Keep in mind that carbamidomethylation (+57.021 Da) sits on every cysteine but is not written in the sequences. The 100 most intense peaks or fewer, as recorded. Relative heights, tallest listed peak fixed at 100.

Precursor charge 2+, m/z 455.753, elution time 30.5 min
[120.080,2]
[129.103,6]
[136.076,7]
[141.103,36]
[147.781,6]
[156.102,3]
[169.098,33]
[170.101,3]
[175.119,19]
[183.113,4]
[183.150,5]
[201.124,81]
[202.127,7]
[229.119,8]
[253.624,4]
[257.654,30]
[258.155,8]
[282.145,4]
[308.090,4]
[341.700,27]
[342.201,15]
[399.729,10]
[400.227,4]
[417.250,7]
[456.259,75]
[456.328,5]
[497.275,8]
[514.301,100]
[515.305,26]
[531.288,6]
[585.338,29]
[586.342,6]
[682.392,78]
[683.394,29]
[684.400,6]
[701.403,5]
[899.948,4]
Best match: DLPAPIER
Match probability: 99%
Modified residues: none
Molecular formula: C40H67N11O13
Intensity explained: 78%
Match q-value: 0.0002
Precursor neutral mass: 909.491 Da
Order not shown by the fragments: D1-L2, I6-E7
Peaks accounted for: 141.103 -> int. PA-CO; 169.098 -> int. PA; 170.101 -> int. PA iso1; 175.119 -> y1; 201.124 -> a2; 202.127 -> a2 iso1; 229.119 -> b2; 257.654 -> y4^2; 258.155 -> y4^2 iso1; 341.700 -> y6^2; 342.201 -> y6^2 iso1; 417.250 -> y3; 497.275 -> y4-NH3; 514.301 -> y4; 515.305 -> y4 iso1; 585.338 -> y5; 586.342 -> y5 iso1; 682.392 -> y6; 683.394 -> y6 iso1; 684.400 -> y6 iso2

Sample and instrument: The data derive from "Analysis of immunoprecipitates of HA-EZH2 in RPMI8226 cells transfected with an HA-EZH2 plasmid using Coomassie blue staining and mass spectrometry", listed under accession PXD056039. The sample originates from Homo sapiens. The protein sample was treated with trypsin for digestion. Precursors were fragmented using HCD; instrument: LTQ Orbitrap.